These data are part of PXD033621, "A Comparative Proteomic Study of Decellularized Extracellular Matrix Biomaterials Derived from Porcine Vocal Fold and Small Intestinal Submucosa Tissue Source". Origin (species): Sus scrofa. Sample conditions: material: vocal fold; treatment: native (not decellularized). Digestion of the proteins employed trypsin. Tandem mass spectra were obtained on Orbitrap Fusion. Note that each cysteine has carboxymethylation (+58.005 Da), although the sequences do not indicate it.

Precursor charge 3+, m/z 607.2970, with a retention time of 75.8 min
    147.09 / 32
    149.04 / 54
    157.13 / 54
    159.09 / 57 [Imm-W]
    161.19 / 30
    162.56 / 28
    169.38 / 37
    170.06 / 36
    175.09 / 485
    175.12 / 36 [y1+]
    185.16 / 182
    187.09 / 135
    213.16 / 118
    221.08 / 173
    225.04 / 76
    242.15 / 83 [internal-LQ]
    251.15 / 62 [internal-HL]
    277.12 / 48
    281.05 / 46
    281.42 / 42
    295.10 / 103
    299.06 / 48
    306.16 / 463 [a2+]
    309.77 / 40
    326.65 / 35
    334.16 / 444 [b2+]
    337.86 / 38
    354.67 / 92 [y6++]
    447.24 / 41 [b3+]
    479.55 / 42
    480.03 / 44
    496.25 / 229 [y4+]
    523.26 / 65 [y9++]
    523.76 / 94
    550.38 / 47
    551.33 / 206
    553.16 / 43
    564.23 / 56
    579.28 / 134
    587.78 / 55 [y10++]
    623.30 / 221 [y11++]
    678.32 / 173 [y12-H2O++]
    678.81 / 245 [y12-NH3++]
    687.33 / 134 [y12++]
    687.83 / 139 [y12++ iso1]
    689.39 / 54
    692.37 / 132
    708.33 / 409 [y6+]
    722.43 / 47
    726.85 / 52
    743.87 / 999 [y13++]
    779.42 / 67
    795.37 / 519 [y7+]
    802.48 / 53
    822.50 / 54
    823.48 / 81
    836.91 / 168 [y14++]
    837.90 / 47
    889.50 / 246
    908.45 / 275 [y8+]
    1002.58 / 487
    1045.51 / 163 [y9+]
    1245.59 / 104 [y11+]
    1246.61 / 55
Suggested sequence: FWLQAEHLSPDASYR [0.99]
Molecular formula: C84H118N22O24
Matched intensity: 57%
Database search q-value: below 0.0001
Order not fixed by the main ion series: P10-D11, A12-Y14